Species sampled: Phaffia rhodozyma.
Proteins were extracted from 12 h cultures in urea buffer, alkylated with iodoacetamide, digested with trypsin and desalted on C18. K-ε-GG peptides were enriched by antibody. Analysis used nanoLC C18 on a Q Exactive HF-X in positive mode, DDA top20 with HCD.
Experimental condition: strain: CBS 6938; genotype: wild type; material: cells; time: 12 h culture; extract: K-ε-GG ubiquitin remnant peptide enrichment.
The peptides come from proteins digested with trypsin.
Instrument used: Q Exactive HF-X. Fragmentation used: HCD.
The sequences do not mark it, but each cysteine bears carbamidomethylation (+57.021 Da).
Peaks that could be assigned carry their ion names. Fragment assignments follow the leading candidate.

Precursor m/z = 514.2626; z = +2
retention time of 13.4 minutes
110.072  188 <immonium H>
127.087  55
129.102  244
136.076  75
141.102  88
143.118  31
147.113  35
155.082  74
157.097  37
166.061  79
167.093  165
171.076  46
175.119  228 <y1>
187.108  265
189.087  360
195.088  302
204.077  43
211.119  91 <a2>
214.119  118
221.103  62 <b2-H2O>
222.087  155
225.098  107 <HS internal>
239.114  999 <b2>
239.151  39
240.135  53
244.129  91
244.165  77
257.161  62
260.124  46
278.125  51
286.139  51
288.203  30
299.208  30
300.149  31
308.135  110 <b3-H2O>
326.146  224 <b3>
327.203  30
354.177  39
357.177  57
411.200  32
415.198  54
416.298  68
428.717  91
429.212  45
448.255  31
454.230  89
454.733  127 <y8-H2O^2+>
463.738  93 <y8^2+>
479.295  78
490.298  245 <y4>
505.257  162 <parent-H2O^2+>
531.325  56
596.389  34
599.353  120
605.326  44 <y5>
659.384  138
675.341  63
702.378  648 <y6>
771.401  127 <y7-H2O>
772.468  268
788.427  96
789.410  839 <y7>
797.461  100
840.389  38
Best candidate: THSPDITTR
Estimated confidence: very strong, 99%
Elemental formula: C42H70N14O16 | Theoretical neutral mass: 1026.5094 Da | Precursor mass error: +1.2 ppm | Intensity explained: 50% | Cleavages seen: 6 of 8